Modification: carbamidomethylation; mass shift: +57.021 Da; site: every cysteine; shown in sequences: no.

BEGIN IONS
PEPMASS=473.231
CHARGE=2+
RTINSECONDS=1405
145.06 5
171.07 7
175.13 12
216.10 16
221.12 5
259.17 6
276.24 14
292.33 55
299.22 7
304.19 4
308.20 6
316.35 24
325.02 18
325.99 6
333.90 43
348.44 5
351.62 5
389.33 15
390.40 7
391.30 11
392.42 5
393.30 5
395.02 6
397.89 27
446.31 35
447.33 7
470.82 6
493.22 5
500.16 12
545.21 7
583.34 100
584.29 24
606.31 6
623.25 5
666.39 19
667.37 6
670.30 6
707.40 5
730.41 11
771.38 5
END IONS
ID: SGAM(+15.99)HGLTR (prob. 0.99)
Protein's organism: Bdellovibrio bacteriovorus; Precursor neutral mass: 944.447 Da; Residues whose order the peaks leave open: S1-G2
Interpreted peaks: 583.34 -> y5; 292.33 -> y5 2+; 446.31 -> y4; 584.29 -> y5 iso1; 216.10 -> b3; 389.33 -> y3; 276.24 -> y2; 175.13 -> y1; 500.16 -> b5; 730.41 -> y6; 447.33 -> y4 iso1; 259.17 -> y2-NH3; 670.30 -> b7; 771.38 -> b8; 145.06 -> b2

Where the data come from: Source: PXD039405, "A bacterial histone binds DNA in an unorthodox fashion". The sample: organism: Bdellovibrio bacteriovorus; material: cells; extract: sucrose gradient top fraction (soluble cytosolic proteins); method: LTQ Orbitrap Velos, CID, 120 min stepped gradient. Digestion of the proteins employed trypsin. Peptides were fragmented with CID. MS2 resolution: low (0.5 m/z tolerance).